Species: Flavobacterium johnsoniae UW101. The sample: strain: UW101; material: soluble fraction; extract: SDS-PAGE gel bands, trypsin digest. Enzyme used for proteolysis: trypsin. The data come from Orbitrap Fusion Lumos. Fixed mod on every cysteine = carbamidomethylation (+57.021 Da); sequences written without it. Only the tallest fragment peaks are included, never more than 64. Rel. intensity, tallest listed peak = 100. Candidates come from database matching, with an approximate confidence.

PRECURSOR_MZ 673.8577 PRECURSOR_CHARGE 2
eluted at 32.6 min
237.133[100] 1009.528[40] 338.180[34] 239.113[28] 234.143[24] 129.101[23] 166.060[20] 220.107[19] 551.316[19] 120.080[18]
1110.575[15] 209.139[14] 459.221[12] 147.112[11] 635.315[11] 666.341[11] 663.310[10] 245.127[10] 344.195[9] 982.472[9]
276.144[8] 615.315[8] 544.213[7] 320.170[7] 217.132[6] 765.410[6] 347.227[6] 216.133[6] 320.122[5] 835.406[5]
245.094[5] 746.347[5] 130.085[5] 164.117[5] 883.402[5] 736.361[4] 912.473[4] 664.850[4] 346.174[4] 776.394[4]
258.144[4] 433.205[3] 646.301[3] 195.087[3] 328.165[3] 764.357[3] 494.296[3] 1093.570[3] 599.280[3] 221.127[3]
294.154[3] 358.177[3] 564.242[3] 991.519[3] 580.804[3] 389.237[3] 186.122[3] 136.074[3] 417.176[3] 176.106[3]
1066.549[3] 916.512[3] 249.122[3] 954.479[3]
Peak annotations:
* 147.112 = y(1) +K
* 234.143 = y(2) +S
* 347.227 = y(3) +I
* 494.296 = y(4) +F
* 551.316 = y(5) +G
* 666.341 = y(6) +D
* 765.410 = y(7) +V
* 912.473 = y(8) +F
* 1009.528 = y(9) +P
* 1110.575 = y(10) +T
* 237.133 = b(2) +VH
* 338.180 = b(3) +T
* 129.101 = y(1)-H2O
* 130.085 = y(1)-NH3
* 216.133 = y(2)-H2O
* 991.519 = y(9)-H2O
* 615.315 = y(11)-H2O 2+
* 320.170 = b(3)-H2O
* 835.406 = b(8)-H2O
* 982.472 = b(9)-H2O
* 209.139 = a(2)
* 664.850 = p-H2O 2+
* 217.132 = internal-PF-CO
* 239.113 = internal-HT
* 245.127 = internal-PF
* 320.122 = internal-DGF
* 328.165 = internal-TPF-H2O
* 344.195 = internal-PFV
* 346.174 = internal-TPF
* 433.205 = internal-DGFI
* 459.221 = internal-PFVD
* 663.310 = internal-PFVDGF
* 120.080 = imm F
Candidates, best first:
1. VHTPFVDGFISK: firm, 99%
PTMs: none | Calculated mass: 1345.7030 Da | Intensity explained: 76% | Backbone bonds with an ion: 10 of 11 | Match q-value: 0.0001 | Source protein: Short-chain dehydrogenase/reductase SDR (Fjoh_4121, A5FCD9) | Residues: 184-195 | Protein's organism: Flavobacterium johnsoniae | Precursor neutral mass: 1345.701 Da | Residues whose order the peaks leave open: V1-H2